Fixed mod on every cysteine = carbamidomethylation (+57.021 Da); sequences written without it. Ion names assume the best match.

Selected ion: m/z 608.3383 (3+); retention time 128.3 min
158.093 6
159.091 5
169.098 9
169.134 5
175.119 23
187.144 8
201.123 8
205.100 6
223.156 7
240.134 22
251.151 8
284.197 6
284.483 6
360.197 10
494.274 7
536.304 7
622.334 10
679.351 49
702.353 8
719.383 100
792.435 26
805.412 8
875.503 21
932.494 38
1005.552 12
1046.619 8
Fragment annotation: 719.383 is y6; 679.351 is b7; 932.494 is y8; 792.435 is b8; 175.119 is y1; 1005.552 is b10; 622.334 is y5; 360.197 is y6(2+); 702.353 is y6-17; 251.151 is b2; 201.123 is internal-IS; 494.274 is b5; 223.156 is a2; 158.093 is y1-17
Proposed sequence: HISVGGQLVNVPSFNVR - 0.99
Chemical formula: C81H131N25O23 | Mass error: +4.4 ppm | Protein: RS9, ribosomal protein 9 (RS9, B8C1H2) | Residues: 135-151 | Observed mass: 1821.993 Da | Residues the ladder does not order: H1-I2, S3-G5, G6-Q7, S13-V16

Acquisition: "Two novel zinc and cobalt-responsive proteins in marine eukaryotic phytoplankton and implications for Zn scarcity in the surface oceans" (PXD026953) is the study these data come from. Sample conditions: organism: Thalassiosira pseudonana; strain: CCMP1335; material: whole cells; treatment: cobalt added (no zinc); time: log phase; medium: EDTA-buffered trace metal seawater medium. Enzyme used for proteolysis: trypsin. Spectra were acquired on Q Exactive.